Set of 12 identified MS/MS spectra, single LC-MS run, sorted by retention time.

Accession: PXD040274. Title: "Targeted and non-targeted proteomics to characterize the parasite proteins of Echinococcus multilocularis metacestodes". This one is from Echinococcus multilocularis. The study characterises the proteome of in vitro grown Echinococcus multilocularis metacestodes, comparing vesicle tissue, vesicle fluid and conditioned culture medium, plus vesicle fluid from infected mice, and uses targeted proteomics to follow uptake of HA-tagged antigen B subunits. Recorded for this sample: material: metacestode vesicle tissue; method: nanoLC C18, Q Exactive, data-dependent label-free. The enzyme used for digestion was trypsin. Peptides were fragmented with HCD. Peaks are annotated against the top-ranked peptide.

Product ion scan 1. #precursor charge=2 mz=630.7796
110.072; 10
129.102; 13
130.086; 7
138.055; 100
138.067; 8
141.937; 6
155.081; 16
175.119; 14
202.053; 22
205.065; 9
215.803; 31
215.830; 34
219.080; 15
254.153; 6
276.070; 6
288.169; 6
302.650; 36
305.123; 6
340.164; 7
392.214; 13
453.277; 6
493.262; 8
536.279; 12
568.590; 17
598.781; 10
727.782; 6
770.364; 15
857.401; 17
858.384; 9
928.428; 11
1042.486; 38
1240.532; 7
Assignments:
129.10  y1-H2O
130.09  y1-NH3
155.08  b2-CH4SO
219.08  b2
340.16  b5-CH4SO
392.21  y4
493.26  y5
598.78  precursor-CH4SO++
770.36  y8
857.40  y9
928.43  y10
1042.49  y12
Ranking:
#1 AM[+15.9949]GGASGGYTTGSK 90%
Calculated mass: 1259.5452 Da
Explained intensity: 33%

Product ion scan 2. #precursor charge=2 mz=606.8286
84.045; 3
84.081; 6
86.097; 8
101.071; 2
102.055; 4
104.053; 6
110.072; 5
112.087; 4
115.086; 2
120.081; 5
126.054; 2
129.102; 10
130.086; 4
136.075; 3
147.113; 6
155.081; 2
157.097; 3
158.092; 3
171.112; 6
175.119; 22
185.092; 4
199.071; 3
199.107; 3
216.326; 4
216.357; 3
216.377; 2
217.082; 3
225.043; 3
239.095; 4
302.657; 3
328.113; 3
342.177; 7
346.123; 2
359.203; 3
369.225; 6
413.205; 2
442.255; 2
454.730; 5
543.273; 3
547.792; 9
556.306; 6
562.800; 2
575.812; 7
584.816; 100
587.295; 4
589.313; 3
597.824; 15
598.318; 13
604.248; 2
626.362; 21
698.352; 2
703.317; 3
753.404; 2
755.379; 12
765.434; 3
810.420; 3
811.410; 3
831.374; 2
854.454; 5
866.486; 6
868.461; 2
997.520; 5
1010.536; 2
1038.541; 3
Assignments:
104.05  imm M
112.09  imm R-NH3
158.09  y1-NH3
171.11  a2
175.12  y1
199.11  b2
342.18  y3-NH3
359.20  y3
442.26  y8++
547.79  y10-NH3++
556.31  y10++
587.30  b5
597.82  precursor-H2O++
598.32  precursor-NH3++
626.36  y6
765.43  y7-NH3
854.45  b8
866.49  y8-NH3
997.52  y9-NH3
1038.54  b10
Ranking:
#1 TPMTRPVAPSR 99%
Calculated mass: 1211.6445 Da
Explained intensity: 36%

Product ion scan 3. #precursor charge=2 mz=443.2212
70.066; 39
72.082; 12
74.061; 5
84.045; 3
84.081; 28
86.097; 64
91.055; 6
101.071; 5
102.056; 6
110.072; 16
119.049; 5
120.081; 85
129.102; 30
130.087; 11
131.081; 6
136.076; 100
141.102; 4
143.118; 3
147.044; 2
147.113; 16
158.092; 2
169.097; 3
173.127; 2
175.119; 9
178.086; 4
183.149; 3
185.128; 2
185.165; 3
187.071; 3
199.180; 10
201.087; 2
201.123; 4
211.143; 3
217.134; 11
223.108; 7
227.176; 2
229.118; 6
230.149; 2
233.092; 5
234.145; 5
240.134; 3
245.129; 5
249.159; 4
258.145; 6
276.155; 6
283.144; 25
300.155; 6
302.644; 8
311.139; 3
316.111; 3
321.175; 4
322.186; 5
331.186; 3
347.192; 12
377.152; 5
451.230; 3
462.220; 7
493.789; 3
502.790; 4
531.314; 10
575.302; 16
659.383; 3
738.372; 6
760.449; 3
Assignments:
84.05  imm E-H2O
84.08  imm K-NH3
86.10  imm L/I
102.06  imm E
120.08  imm F
129.10  y1-H2O
130.09  y1-NH3
136.08  imm Y
147.11  y1
187.07  int DA
201.09  int AE
201.12  int LD-CO
229.12  int LD
258.15  y2-H2O
276.16  y2
283.14  a2
300.16  int LDA
311.14  b2
347.19  y3
462.22  y4
575.30  y5
738.37  y6
Ranking:
#1 FYLDAEK 99%
Calculated mass: 884.4280 Da
Explained intensity: 65%

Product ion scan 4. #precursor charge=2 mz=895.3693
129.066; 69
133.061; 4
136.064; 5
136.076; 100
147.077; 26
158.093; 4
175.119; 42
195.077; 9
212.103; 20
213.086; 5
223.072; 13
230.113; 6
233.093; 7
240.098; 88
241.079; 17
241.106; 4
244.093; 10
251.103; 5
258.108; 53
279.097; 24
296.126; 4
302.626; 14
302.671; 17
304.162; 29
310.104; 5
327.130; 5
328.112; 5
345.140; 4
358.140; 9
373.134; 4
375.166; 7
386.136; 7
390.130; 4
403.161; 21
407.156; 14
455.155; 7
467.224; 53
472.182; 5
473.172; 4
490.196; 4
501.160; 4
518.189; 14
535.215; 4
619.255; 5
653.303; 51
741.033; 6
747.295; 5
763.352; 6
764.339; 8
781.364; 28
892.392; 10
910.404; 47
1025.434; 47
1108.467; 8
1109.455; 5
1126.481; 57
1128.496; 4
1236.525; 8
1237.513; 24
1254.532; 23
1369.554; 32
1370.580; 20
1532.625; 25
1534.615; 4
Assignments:
136.08  imm Y
158.09  y1-NH3
175.12  y1
230.11  a2
240.10  b2-H2O
241.08  b2-NH3
244.09  int DQ
251.10  int YD-CO
258.11  b2
279.10  int YD
304.16  y2
327.13  int DQT-H2O
345.14  int DQT
373.13  int DEQ
403.16  b3-H2O
407.16  int QYD
467.22  y3
518.19  b4-H2O
535.22  int QYDQ
619.26  y9-NH3++
653.30  y4
747.30  b6-H2O
763.35  y5-H2O
764.34  y5-NH3
781.36  y5
892.39  y6-H2O
910.40  y6
1025.43  y7
1108.47  y8-H2O
1109.46  y8-NH3
1126.48  y8
1236.53  y9-H2O
1237.51  y9-NH3
1254.53  y9
1369.55  y10
1532.63  y11
Ranking:
#1 EQYDQTDEQWYER 99%
Calculated mass: 1788.7227 Da
Explained intensity: 75%

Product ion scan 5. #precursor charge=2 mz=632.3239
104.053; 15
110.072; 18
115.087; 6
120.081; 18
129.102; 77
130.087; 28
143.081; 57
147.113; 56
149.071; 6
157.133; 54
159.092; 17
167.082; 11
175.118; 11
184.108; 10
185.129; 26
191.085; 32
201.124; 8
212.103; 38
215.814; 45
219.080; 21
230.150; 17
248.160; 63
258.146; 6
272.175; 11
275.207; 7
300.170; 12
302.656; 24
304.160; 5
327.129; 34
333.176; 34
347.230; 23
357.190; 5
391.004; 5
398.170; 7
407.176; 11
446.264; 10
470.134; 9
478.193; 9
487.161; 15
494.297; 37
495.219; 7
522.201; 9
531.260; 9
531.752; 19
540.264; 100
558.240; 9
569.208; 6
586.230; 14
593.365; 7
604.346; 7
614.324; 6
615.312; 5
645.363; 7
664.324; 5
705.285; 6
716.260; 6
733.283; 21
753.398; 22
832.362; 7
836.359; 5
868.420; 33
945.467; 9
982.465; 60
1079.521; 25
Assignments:
120.08  imm F
129.10  y1-H2O
130.09  y1-NH3
147.11  y1
157.13  a2
184.11  int PN-CO
185.13  b2
201.12  int VT
212.10  int PN
230.15  y2-H2O
248.16  y2
327.13  int PND
347.23  y3
398.17  int APND
407.18  int C[+57.0215]VF
487.16  int PNDC[+57.0215]
494.30  y4
522.20  int DC[+57.0215]VF
531.26  y9-H2O++
531.75  y9-NH3++
540.26  y9++
586.23  int PNDC[+57.0215]V
593.37  y5
753.40  y6
868.42  y7
982.47  y8
1079.52  y9
Ranking:
#1 LAPNDC[+57.0215]VFVTK 99%
Calculated mass: 1262.6329 Da
Explained intensity: 63%

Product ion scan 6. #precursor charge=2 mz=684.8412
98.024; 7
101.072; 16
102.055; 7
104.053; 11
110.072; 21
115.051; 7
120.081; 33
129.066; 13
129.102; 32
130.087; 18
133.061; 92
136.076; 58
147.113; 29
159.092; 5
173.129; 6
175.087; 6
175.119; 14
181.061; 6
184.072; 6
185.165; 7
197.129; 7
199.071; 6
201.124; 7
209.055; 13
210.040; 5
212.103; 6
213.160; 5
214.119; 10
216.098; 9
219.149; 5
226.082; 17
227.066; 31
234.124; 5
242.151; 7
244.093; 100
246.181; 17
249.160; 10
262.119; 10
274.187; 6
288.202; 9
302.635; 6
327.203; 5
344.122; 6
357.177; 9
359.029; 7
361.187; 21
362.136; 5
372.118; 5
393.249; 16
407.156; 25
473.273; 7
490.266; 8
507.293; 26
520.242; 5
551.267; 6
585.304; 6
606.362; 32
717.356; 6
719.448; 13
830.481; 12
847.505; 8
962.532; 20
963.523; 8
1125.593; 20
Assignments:
101.07  imm Q
120.08  imm F
129.10  y1-H2O
130.09  y1-NH3
136.08  imm Y
147.11  y1
185.17  int IV-CO
213.16  int IV
214.12  int VN
216.10  a2
226.08  b2-H2O
227.07  b2-NH3
234.12  int NF-CO
242.15  int QI
244.09  b2
246.18  y2
262.12  int NF
327.20  int IVN
357.18  int DQI
361.19  int VNF
393.25  y3
407.16  b3
490.27  y4-NH3
507.29  y4
520.24  int YDQI
606.36  y5
719.45  y6
830.48  y7-NH3
847.51  y7
962.53  y8
1125.59  y9
Ranking:
#1 DQYDQIVNFVK 99%
Calculated mass: 1367.6721 Da
Explained intensity: 65%

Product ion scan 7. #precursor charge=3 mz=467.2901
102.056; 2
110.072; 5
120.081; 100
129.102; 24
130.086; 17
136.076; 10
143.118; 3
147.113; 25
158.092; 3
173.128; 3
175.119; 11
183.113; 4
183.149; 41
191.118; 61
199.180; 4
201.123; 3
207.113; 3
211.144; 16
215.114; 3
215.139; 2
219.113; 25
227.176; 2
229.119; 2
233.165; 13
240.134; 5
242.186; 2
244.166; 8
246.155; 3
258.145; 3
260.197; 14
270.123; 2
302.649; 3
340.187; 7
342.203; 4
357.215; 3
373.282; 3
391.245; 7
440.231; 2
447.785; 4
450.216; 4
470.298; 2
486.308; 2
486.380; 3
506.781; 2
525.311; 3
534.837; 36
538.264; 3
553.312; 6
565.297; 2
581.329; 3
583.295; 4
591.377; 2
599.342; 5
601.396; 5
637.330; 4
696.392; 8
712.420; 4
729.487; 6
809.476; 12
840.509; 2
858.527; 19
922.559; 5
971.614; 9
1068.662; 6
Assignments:
102.06  imm E
120.08  imm F
129.10  y1-H2O
130.09  y1-NH3
147.11  y1
183.15  int IP-CO
191.12  a2
199.18  int LI-CO
201.12  int DL-CO
211.14  int IP
219.11  b2
227.18  int LI
229.12  int DL
240.13  int EK-H2O
242.19  y2-H2O
258.15  int EK
260.20  y2
340.19  int PIE
342.20  int DLI
357.22  int KDL
373.28  y3
470.30  int KDLI
486.31  y8++
534.84  y9++
591.38  y10++
601.40  y5
696.39  int PIEKDL
729.49  y6
840.51  y7-H2O
858.53  y7
971.61  y8
1068.66  y9
Ranking:
#1 AFIPIEKDLIIK 99%
Calculated mass: 1398.8486 Da
Explained intensity: 76%

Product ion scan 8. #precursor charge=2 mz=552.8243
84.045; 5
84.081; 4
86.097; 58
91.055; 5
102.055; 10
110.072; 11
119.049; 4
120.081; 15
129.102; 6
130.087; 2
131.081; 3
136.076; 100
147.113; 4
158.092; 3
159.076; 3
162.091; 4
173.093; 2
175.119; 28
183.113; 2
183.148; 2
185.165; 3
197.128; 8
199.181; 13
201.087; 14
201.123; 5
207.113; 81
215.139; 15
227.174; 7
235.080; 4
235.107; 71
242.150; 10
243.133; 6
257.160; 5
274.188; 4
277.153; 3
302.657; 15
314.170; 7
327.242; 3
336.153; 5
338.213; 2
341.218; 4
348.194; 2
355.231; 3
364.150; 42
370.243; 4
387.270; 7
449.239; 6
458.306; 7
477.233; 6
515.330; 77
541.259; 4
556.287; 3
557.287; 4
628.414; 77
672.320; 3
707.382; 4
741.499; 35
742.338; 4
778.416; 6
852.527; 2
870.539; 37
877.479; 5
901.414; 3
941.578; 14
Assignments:
84.05  imm E-H2O
86.10  imm L/I
102.06  imm E
136.08  imm Y
158.09  y1-NH3
173.09  int AE-CO
175.12  y1
199.18  int IL-CO
201.09  int AE
207.11  a2
215.14  int EI-CO
227.17  int IL
235.11  b2
242.15  int LGA
243.13  int EI
257.16  y2-NH3
274.19  y2
314.17  int AEI
336.15  a3
341.22  int GALV
355.23  int ILGA
364.15  b3
370.24  y3-NH3
387.27  y3
449.24  a4
458.31  y4
477.23  b4
515.33  y5
628.41  y6
741.50  y7
852.53  y8-H2O
870.54  y8
941.58  y9
Ranking:
#1 YAEILGALVR 99%
Calculated mass: 1103.6339 Da
Explained intensity: 84%

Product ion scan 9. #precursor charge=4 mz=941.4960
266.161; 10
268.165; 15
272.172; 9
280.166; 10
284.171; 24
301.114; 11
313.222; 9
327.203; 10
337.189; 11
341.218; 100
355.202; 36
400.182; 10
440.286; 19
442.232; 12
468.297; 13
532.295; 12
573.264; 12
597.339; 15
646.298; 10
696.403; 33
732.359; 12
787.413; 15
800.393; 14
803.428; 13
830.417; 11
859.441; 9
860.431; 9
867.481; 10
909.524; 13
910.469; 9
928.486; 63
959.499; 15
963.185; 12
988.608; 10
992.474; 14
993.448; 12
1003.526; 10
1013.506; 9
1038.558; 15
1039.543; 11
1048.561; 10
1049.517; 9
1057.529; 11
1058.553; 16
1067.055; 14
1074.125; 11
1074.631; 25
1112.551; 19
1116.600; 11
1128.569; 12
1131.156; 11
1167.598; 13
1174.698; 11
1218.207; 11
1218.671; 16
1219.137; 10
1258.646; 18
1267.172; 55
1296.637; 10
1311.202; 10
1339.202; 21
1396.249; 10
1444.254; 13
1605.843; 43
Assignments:
266.16  y2-H2O
268.17  int PLG
284.17  y2
301.11  int GDQ
313.22  a3
341.22  b3
400.18  int VGDQ
440.29  b4
442.23  int ENVV
468.30  y4
573.26  int PGFVGD
597.34  y5
696.40  y6
803.43  y14++
867.48  y15++
909.52  y8
963.19  y27+++
1038.56  y9
1058.55  y19-NH3++
1067.06  y19++
1116.60  y20++
1167.60  y10
1258.65  y23-NH3++
1267.17  y23++
1296.64  y11
1339.20  y25++
1444.25  y27++
1605.84  y14
Ranking:
#1 NILVEGYSPLGSPGFVGDQVKPVLEEENVVEIAHK 99%
Calculated mass: 3761.9516 Da
Explained intensity: 53%

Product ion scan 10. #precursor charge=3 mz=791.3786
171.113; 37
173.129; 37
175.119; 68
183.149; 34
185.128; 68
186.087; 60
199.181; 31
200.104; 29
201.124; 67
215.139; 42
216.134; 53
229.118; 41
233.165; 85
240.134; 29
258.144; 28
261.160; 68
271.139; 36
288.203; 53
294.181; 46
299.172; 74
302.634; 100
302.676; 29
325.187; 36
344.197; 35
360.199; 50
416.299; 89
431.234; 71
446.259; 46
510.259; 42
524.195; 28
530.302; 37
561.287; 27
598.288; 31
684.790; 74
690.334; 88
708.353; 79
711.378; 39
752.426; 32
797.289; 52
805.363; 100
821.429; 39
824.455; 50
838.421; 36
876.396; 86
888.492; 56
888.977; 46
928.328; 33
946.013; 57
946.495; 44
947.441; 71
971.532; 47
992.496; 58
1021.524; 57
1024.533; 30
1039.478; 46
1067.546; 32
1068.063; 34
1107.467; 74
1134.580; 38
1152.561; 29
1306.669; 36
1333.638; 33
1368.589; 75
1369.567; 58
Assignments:
175.12  y1
185.13  b2
360.20  y4
431.23  y5
530.30  y6
690.33  y7
805.36  y8
876.40  y9
947.44  y10
1039.48  b9
1107.47  y11
1134.58  b10-H2O
1152.56  b10
1333.64  y13
Ranking:
#1 LAEETMIHNLLC[+57.0215]AADC[+57.0215]VAGGAR 99%
Calculated mass: 2371.1083 Da
Explained intensity: 27%
Apparently also in the isolation window: QGLLDFLSKPPFVMGSEC[+57.0215]C[+57.0215]GK, charge 3, m/z 790.71; its peaks: b2 186.09, b3 299.17, y4 524.20, y7 797.29, y8 928.33

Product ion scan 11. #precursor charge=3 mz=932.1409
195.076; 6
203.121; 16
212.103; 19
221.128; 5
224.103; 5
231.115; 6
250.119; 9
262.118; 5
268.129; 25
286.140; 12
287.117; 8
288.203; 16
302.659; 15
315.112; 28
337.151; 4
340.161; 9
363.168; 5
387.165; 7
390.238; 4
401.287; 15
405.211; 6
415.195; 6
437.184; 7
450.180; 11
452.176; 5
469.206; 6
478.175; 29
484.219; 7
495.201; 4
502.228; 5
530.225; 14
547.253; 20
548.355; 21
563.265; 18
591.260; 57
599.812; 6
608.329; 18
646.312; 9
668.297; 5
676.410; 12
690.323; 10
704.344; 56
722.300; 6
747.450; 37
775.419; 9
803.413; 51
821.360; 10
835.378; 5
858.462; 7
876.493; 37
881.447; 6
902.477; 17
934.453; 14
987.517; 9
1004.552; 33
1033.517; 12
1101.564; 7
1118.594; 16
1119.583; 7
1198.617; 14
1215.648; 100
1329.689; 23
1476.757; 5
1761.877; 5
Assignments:
203.12  a2
212.10  int NP
231.12  b2
262.12  int FN
268.13  int PST-H2O
286.14  int PST
288.20  y2
315.11  int PGC[+57.0215]
340.16  int PNQ
363.17  int TFN
390.24  int YLI
401.29  y3
437.18  int C[+57.0215]YL
469.21  int PNQE
478.18  int PGC[+57.0215]Y
547.25  int PSTFN
548.36  y4
591.26  int PGC[+57.0215]YL
599.81  y10-NH3++
608.33  y10++
668.30  int PNQEAQ
676.41  y5
704.34  int PGC[+57.0215]YLI
747.45  y6
821.36  b7
876.49  y7
881.45  y15++
934.45  b8
987.52  y17++
1004.55  y8
1033.52  b9
1101.56  y9-NH3
1118.59  y9
1198.62  y10-NH3
1215.65  y10
1329.69  y11
1476.76  y12
1761.88  y15
Ranking:
#1 VMPGC[+57.0215]YLIVPSTFNPNQEAQFIIR 99%
Calculated mass: 2793.3982 Da
Explained intensity: 74%

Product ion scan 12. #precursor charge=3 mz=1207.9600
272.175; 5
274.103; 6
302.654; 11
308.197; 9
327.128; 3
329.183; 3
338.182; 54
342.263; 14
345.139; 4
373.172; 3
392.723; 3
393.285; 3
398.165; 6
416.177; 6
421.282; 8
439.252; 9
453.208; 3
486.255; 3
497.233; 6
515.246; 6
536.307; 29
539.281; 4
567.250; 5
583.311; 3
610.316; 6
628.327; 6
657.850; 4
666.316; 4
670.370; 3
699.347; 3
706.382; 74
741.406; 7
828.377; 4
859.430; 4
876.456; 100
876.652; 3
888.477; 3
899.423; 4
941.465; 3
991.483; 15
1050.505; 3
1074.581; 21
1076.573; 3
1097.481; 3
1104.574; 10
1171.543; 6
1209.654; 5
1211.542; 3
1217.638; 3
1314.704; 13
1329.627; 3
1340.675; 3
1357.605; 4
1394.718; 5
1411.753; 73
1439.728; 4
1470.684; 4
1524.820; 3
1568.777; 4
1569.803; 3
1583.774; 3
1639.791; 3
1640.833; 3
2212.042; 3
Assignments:
274.10  int TGD
308.20  int LPP
338.18  y2
345.14  int ATGD
373.17  int TGDV
398.17  b5-H2O
416.18  b5
421.28  int LPPL
439.25  int PLLD
453.21  y3
497.23  b6-H2O
515.25  b6
536.31  int PPLLD
539.28  int PIVND
567.25  y4
610.32  b7-H2O
628.33  b7
657.85  y11++
666.32  y5
706.38  y12++
741.41  b8
859.43  y7-NH3
876.46  y7
888.48  b9
991.48  y8
1104.57  y9
1217.64  y10
1314.70  y11
1340.68  b13
1394.72  y12-NH3
1411.75  y12
1439.73  b14
1524.82  y13
1568.78  b15
Ranking:
#1 AATGDVLLFLDSHVEAGTNWLPPLLDPIVNDYR 99%
Calculated mass: 3620.8515 Da
Explained intensity: 78%